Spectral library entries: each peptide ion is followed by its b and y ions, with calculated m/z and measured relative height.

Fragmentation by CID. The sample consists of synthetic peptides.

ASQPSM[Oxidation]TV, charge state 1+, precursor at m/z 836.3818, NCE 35
366.169:2.00 (y3+)
453.201:2.00 (y4+)
550.254:100.00 (y5+)
618.255:11.00 (b6+)
678.313:11.00 (y6+)
719.303:14.00 (b7+)

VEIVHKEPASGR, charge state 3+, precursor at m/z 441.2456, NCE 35
175.119:2.00 (y1+)
229.118:22.00 (b2+)
244.135:17.00 (y5++)
308.656:1.00 (y6++)
319.172:7.00 (y3+)
342.202:7.00 (b3+)
353.716:4.00 (b6++)
372.704:7.00 (y7++)
390.210:6.00 (y4+)
418.237:33.01 (b7++)
466.764:3.00 (b8++)
487.262:33.01 (y5+)
490.767:27.00 (y9++)
502.282:4.00 (b9++)
547.309:100.00 (y10++)
574.309:11.00 (b11++)
578.330:5.00 (b5+)
611.831:30.00 (y11++)
616.305:11.00 (y6+)
706.425:3.00 (b6+)
744.400:2.00 (y7+)
835.467:7.00 (b7+)

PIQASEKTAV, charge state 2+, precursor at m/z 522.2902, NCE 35
189.123:7.00 (y2+)
211.144:34.01 (b2+)
290.171:4.00 (y3+)
317.674:1.00 (y6++)
339.203:56.01 (b3+)
377.708:7.00 (b7++)
410.240:30.00 (b4+)
417.222:11.00 (y8++)
418.266:13.00 (y4+)
428.232:18.99 (b8++)
463.751:100.00 (b9++)
473.764:14.00 (y9++)
497.272:13.00 (b5+)
547.309:13.00 (y5+)
626.314:29.00 (b6+)
634.341:37.99 (y6+)
705.378:64.99 (y7+)
754.409:18.01 (b7+)
833.436:85.01 (y8+)
855.457:16.00 (b8+)
926.494:22.00 (b9+)
946.520:7.00 (y9+)

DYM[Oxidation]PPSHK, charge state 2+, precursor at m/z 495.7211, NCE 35
147.113:1.00 (y1+)
279.098:4.00 (b2+)
356.676:21.00 (y6++)
371.204:2.00 (y3+)
422.668:2.00 (b7++)
426.133:28.00 (b3+)
438.208:31.01 (y7++)
468.257:8.00 (y4+)
523.186:1.00 (b4+)
565.309:100.00 (y5+)
620.238:2.00 (b5+)
712.345:20.00 (y6+)
844.329:5.00 (b7+)

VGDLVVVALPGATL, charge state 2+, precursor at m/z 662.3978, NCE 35
233.150:5.00 (y2+)
385.208:3.00 (b4+)
458.261:100.00 (y5+)
484.277:18.01 (b5+)
571.345:68.02 (y6+)
583.345:66.99 (b6+)
642.382:66.99 (y7+)
682.413:58.98 (b7+)
741.451:68.99 (y8+)
753.451:75.00 (b8+)
840.519:21.00 (y9+)
866.535:99.02 (b9+)
963.587:1.00 (b10+)
1091.646:20.00 (b12+)
1192.694:4.00 (b13+)

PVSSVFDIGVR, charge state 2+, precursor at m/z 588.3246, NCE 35
175.119:2.00 (y1+)
197.128:16.00 (b2+)
274.187:2.00 (y2+)
284.160:14.00 (b3+)
331.209:11.00 (y3+)
353.698:1.00 (y6++)
371.193:6.00 (b4+)
403.232:1.00 (y7++)
444.293:29.00 (y4+)
446.748:1.00 (y8++)
470.261:13.00 (b5+)
490.264:2.00 (y9++)
539.798:2.00 (y10++)
559.320:18.99 (y5+)
617.329:8.00 (b6+)
706.388:72.02 (y6+)
732.356:15.00 (b7+)
805.457:13.00 (y7+)
845.440:4.00 (b8+)
892.489:16.00 (y8+)
902.462:2.00 (b9+)
979.521:100.00 (y9+)
1001.530:2.00 (b10+)
1078.589:6.00 (y10+)

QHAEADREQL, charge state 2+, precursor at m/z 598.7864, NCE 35
533.239:50.00 (b9++)
545.304:50.00 (y4+)
660.331:50.00 (y5+)
731.368:50.00 (y6+)
860.411:50.00 (y7+)
931.448:100.00 (y8+)

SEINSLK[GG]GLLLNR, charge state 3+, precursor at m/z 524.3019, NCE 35
217.082:13.00 (b2+)
258.169:3.00 (y4++)
289.162:9.00 (y2+)
314.711:2.00 (y5++)
330.166:5.00 (b3+)
343.221:1.00 (y6++)
402.246:43.99 (y3+)
444.209:10.00 (b4+)
464.290:23.00 (y7++)
472.246:3.00 (b8++)
515.330:39.99 (y4+)
528.788:1.00 (b9++)
531.241:2.00 (b5+)
564.348:5.00 (y9++)
585.330:18.99 (b10++)
621.370:28.00 (y10++)
628.414:5.00 (y5+)
641.872:3.00 (b11++)
644.325:8.00 (b6+)
677.912:100.00 (y11++)
685.436:22.00 (y6+)
742.433:1.00 (y12++)
886.463:2.00 (b7+)
927.573:1.00 (y7+)
943.484:2.00 (b8+)
1056.568:3.00 (b9+)